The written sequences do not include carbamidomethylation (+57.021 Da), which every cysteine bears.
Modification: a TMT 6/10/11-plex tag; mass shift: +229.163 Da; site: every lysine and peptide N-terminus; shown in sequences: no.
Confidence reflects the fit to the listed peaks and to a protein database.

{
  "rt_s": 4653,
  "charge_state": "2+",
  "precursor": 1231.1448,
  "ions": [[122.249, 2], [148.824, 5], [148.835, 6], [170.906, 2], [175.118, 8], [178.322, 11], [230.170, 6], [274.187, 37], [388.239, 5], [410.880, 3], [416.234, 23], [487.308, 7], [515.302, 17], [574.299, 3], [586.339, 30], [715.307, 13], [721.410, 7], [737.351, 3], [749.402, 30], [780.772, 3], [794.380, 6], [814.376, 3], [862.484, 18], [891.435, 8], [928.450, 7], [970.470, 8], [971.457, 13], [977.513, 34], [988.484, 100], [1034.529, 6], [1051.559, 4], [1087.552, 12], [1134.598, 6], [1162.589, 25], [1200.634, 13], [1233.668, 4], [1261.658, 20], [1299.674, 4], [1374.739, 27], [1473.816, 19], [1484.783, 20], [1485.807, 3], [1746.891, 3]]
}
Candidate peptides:
1) GEVAYIDGQVLVPPGYGQDVR [0.99]
Modifications: only the fixed ones
Molecular formula: C108[13C]4H174N27[15N]O34
Theoretical neutral mass: 2460.2852 Da
Bonds covered: 17 of 20
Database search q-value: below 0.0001
Protein: Multifunctional protein CAD (CAD, P27708)
Observed mass: 2460.275 Da
Assignments: y1 (175.118), y2 (274.187), y5 (574.299), y6 (737.351), y7 (794.380), y8 (891.435), y9 (988.484), y10 (1087.552), y11 (1200.634), y14 (1484.783), b2 (416.234), b3 (515.302), b4 (586.339), b5 (749.402), b6 (862.484), b7 (977.513), b8 (1034.529), b9 (1162.589), b10 (1261.658), b11 (1374.739), b12 (1473.816), y9-H2O (970.470), y9-NH3 (971.457), a2 (388.239), a3 (487.308), a5 (721.410), a9 (1134.598), a10 (1233.668), whole tag (230.170)

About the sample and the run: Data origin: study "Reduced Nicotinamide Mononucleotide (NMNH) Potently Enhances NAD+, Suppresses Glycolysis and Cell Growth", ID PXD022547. Taxonomy: Homo sapiens. Recorded for this sample: material: cultured cells. Cleavage enzyme: trypsin. MS/MS on Orbitrap Fusion Lumos, fragmentation by HCD.